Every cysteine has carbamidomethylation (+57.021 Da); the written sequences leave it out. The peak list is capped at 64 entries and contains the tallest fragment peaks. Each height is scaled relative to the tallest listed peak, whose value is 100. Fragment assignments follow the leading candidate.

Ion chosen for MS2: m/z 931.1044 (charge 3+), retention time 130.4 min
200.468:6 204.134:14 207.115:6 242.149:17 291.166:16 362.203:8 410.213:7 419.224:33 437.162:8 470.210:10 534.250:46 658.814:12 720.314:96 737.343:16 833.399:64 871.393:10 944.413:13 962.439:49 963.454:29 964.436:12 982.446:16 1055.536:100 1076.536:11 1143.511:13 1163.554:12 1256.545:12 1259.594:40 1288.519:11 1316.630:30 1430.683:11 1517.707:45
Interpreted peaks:
- 720.314: y8
- 833.399: y9
- 962.439: y10
- 534.250: y6
- 1517.707: y16
- 419.224: y5
- 1316.630: y14
- 242.149: b2
- 291.166: y3
- 204.134: y2
- 1143.511: b10-H2O
- 658.814: y14 2+
- 1430.683: y15
- 362.203: y4
Best hit: IQSETNQCSLISNGPSLELGEN[+0.9840]GASGK
Confidence: 0.99
Modifications: deamidation on N22
Chemical formula: C113H187N33O47S
Bond coverage: 12 of 26
Source protein: AT-rich interactive domain-containing protein 2 (ARID2, Q68CP9)
Organism: Homo sapiens
Precursor neutral mass: 2790.291 Da

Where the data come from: The sample derives from Homo sapiens. The protease here was trypsin. The experiment used HCD for fragmentation.